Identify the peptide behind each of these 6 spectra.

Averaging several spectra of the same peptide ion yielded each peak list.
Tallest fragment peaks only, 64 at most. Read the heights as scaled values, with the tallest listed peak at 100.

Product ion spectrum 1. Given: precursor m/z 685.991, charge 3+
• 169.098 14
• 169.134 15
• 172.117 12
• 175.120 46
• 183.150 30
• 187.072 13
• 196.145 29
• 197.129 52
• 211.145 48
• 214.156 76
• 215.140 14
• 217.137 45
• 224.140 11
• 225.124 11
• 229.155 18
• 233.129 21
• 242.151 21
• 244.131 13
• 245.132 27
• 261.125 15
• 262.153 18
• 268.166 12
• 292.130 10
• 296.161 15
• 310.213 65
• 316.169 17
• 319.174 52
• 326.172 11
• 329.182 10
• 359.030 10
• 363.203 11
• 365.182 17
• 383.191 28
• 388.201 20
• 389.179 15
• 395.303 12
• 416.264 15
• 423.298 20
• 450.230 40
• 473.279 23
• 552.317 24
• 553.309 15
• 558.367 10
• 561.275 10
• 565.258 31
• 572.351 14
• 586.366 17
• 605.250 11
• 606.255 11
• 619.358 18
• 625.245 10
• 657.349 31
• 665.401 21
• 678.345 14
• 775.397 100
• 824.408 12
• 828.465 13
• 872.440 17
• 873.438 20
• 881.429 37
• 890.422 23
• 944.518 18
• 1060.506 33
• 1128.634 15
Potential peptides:
  YIYQGEEIGMTNPHFTR - good
Calculated mass: 2054.9520 Da; Explained intensity: 11%; Backbone bonds with an ion: 5 of 16; From protein: Trehalose-6-phosphate hydrolase (treC, P28904)
Peak labels: y1 (175.120), y5 (657.349), y5 2+ (329.182), y7 (872.440), y9 (1060.506), y15 2+ (890.422)

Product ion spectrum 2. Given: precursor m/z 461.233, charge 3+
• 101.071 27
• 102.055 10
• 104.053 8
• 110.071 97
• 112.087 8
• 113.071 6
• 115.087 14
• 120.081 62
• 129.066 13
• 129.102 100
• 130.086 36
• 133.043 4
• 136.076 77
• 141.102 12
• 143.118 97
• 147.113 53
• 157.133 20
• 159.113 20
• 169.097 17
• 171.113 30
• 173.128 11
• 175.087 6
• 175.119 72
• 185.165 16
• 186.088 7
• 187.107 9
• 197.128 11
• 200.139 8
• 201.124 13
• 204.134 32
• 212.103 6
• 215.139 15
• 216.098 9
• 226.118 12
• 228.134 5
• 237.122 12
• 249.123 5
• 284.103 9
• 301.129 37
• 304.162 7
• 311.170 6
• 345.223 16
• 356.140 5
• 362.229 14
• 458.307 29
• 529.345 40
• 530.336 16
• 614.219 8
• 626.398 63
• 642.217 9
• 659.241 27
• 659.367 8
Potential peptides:
  YHEDNPPALAVR - firm
Calculated mass: 1380.6786 Da; Explained intensity: 40%; Backbone bonds with an ion: 7 of 11; From protein: ATP-dependent RNA helicase HrpB (hrpB, P37024)
Peak labels: y1 (175.119), y3 (345.223), y4 (458.307), y5 (529.345), y6 (626.398), y7 2+ (362.229), b2 (301.129), b5 (659.241), b5-NH3 (642.217), immonium E (102.055), immonium H (110.071), immonium R-NH3 (112.087), immonium Y (136.076)

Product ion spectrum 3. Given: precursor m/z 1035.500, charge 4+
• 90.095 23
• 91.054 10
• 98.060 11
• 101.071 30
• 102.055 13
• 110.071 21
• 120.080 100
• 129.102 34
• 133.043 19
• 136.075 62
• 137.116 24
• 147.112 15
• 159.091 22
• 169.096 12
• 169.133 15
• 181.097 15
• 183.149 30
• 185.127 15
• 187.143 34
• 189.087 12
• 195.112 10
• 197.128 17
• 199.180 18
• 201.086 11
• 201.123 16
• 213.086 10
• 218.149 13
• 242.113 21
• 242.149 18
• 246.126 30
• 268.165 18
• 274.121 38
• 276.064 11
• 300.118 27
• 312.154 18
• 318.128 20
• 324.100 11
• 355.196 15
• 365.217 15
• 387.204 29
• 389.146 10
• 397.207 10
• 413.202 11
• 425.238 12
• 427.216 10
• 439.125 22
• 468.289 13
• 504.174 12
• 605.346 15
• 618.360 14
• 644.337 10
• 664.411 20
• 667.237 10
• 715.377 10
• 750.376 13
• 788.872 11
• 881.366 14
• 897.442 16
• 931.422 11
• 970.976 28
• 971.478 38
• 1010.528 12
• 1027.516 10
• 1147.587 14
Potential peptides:
  YC(+57.02)N(+0.98)LDTLLQESDFVC(+57.02)LILPLTDETHHLFGAEQFAK - good
Calculated mass: 4137.9704 Da; Explained intensity: 48%; Backbone bonds with an ion: 13 of 34
Peak labels: y1 (147.112), y2 (218.149), y3 (365.217), y7 (750.376), y8 (897.442), y9 (1010.528), y10 (1147.587), y17 2+ (970.976), y18 2+ (1027.516), b2 (324.100), b3 (439.125), b5 (667.237), b7 (881.366), y1-H2O (129.102), y2-NH3 (201.123), internal C(+57.02)LI (387.204), internal C(+57.02)N(+0.98)L (389.146), internal PLTD (427.216), internal C(+57.02)N(+0.98)LD (504.174), immonium Q (101.071), immonium E (102.055), immonium H (110.071), immonium F (120.080), immonium C(cam) (133.043), immonium Y (136.075), y17 2+ M+1 (971.478)

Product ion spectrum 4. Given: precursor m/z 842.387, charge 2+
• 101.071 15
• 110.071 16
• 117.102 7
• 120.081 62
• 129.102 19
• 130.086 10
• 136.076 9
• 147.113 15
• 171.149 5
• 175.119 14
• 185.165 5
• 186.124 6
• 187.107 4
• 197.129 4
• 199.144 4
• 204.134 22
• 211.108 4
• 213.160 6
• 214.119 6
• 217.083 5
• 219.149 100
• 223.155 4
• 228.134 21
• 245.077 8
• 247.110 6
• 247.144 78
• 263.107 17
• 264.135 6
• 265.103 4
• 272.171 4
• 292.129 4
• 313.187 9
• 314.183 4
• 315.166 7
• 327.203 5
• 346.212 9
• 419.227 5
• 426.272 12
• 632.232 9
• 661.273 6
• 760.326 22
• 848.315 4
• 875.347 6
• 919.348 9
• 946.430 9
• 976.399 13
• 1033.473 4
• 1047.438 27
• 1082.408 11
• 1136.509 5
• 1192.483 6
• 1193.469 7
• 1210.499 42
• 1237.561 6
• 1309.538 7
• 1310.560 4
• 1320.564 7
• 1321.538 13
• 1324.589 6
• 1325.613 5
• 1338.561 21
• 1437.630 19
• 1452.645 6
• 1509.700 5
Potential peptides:
  FVVQYATDSMTSQGK with a sodium ion in place of a proton (+21.982 Da); the site is not settled - firm
From protein: Maltoporin (lamB, P02943)
Peak labels: y1 (147.113), y2 (204.134), y4 (419.227), y8 (875.347), y9 (976.399), y10 (1047.438), y11 (1210.499), y12 (1338.561), y13 (1437.630), b2 (247.144), b3 (346.212), b8 (946.430), y1-H2O (129.102), y1-NH3 (130.086), y2-H2O (186.124), y2-NH3 (187.107), y3-H2O (314.183), y3-NH3 (315.166), y11-H2O (1192.483), y11-NH3 (1193.469), y12-NH3 (1321.538), y12-NH3 2+ (661.273), a2 (219.149), internal VV-CO (171.149), internal VV (199.144), internal VQ (228.134), internal QY-CO (264.135), internal QY (292.129), internal VVQ (327.203), immonium Q (101.071), immonium F (120.081), immonium Y (136.076)

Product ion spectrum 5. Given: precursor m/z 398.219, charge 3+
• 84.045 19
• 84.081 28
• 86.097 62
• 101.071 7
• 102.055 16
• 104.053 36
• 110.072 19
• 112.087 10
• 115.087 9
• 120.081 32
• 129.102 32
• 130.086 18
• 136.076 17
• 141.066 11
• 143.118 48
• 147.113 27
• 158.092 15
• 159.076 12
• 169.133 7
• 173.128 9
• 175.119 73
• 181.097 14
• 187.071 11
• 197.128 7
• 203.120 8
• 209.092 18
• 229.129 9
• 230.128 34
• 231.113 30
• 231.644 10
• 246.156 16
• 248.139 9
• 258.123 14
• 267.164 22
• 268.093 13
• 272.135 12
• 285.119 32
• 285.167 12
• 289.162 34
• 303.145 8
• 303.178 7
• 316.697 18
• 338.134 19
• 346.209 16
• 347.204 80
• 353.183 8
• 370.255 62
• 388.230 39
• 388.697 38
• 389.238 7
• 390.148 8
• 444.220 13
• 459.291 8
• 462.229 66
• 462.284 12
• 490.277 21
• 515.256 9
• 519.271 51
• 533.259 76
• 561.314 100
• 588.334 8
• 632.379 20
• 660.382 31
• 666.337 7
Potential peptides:
  YRGIAVADTAR - firm
Calculated mass: 1191.6360 Da; Explained intensity: 36%; Backbone bonds with an ion: 7 of 10; From protein: Probable HTH-type transcriptional regulator YhaJ (yhaJ, P67660)
Peak labels: y1 (175.119), y2 (246.156), y3 (347.204), y4 (462.229), b4 (490.277), b5 (561.314), b6 (660.382), y1-NH3 (158.092), y2-NH3 (229.129), y4-H2O (444.220), y5-H2O (515.256), b2-NH3 (303.145), a4 (462.284), a6 (632.379), immonium L/I (86.097), immonium R-NH3 (112.087), immonium Y (136.076)

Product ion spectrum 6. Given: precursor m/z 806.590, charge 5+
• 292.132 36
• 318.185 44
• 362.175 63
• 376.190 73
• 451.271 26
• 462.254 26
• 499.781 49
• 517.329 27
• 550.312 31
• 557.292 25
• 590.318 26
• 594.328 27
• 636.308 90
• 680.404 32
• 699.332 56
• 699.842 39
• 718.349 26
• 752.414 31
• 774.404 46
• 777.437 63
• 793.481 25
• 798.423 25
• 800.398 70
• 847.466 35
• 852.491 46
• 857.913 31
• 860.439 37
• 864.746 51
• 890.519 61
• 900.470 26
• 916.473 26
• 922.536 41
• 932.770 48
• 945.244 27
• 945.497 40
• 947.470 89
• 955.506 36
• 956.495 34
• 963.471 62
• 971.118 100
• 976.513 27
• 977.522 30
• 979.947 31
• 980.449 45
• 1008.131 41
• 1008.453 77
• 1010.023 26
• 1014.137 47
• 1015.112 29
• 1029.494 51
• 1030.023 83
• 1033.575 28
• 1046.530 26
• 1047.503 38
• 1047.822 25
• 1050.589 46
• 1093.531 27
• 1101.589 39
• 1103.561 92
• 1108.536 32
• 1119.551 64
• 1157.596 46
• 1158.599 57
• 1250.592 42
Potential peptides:
  YQKPLFIVEN(+0.98)GFGAYDKVEDDGSINDDYRIDYLR - good
Calculated mass: 4027.9116 Da; Explained intensity: 29%; Backbone bonds with an ion: 15 of 33
Peak labels: y3 (451.271), y7 2+ (499.781), y8 2+ (557.292), y13 2+ (800.398), y14 2+ (857.913), y16 2+ (979.947), y17 2+ (1029.494), y18 2+ (1093.531), y22 3+ (864.746), y24 3+ (932.770), y25 3+ (971.118), y26 3+ (1014.137), b2 (292.132), b6 (777.437), b7 (890.519), b14-H2O 2+ (774.404), y16 2+ M+1 (980.449)

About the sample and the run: Origin (species): Escherichia coli. The spectra were recorded with HCD fragmentation.